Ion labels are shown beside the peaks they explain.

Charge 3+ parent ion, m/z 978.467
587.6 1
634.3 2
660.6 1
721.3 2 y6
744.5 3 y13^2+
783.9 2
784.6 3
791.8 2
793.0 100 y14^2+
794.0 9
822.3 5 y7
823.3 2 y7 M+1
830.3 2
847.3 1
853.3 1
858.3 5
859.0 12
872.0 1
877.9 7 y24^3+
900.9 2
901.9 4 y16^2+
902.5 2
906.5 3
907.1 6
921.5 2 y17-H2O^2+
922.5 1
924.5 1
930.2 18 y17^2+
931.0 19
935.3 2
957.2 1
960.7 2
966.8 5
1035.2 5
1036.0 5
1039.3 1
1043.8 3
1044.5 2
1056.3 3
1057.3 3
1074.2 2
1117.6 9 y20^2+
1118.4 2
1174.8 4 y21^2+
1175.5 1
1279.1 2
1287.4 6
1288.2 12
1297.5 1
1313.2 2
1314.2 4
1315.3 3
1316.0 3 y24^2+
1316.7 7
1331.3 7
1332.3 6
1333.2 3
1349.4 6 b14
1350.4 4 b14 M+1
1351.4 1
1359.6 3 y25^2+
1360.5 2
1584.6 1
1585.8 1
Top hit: SGASGPENFQVGSMPPAQQQITSGQMHR(+6)
Confidence: very strong, 99%
Molecular formula: C115[13C]6H191N39O42S2; Bonds covered: 10 of 27; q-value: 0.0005; Protein match: Talin-1 (Tln1, P26039); Residues: 455-482; Organism: Mus musculus; Stretches of unproven order: S1-A3, G5-E7, F9-V11, S13-M14, P16-I21, S23-R28

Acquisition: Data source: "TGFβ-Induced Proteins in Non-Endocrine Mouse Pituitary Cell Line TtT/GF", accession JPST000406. Source species: Mus musculus. TtT/GF cells SILAC-labelled (light Arg/Lys vs 13C6 Arg/Lys); vehicle (light) mixed with TGFβ or SB431542 (heavy) samples; proteins fractionated into about 24 fractions; LC-MS/MS on LTQ Orbitrap. Recorded for this sample: strain: TtT/GF; material: cultured cells; silac mix: vehicle (light) and SB431542 TGFβ receptor I inhibitor (heavy); fraction: fraction 15. The proteins underwent trypsin digestion. Which instrument? LTQ Orbitrap. The fragment scans are low resolution (about ±0.5 m/z).